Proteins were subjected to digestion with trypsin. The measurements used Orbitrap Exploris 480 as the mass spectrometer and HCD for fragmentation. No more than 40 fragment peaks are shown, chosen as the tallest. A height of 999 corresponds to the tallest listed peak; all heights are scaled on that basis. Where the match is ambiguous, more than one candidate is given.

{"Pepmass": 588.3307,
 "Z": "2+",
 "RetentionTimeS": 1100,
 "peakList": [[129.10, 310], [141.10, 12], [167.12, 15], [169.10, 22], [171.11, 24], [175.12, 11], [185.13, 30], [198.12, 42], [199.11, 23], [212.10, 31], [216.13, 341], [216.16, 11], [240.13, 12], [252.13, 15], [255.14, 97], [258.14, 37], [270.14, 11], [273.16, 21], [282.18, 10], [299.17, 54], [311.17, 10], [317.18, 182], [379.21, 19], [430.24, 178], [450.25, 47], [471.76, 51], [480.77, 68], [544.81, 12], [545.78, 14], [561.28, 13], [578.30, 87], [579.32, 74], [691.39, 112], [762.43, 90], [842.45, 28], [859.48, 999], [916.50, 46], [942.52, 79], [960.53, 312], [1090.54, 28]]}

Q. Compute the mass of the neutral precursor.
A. Using (m/z − 1.00728) × 2, the mass is 1174.647 Da.

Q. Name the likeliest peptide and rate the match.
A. SKTPALQAFGR [0.99]

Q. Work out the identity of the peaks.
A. internal PA-CO = 141.10, internal PA = 169.10, y1 = 175.12, internal AL = 185.13, b2-H2O = 198.12, b2-NH3 = 199.11, b2 = 216.13, internal TPA-H2O = 252.13, internal TPA = 270.14, internal PAL = 282.18, b3-H2O = 299.17, b3 = 317.18, y3 = 379.21, y8²⁺ = 430.24, y4 = 450.25, y9-H2O²⁺ = 471.76, y9²⁺ = 480.77, y10²⁺ = 544.81, y5-NH3 = 561.28, y5 = 578.30, precursor-H2O²⁺ = 579.32, y6 = 691.39, y7 = 762.43, y8-NH3 = 842.45, y8 = 859.48, y9-H2O = 942.52, y9 = 960.53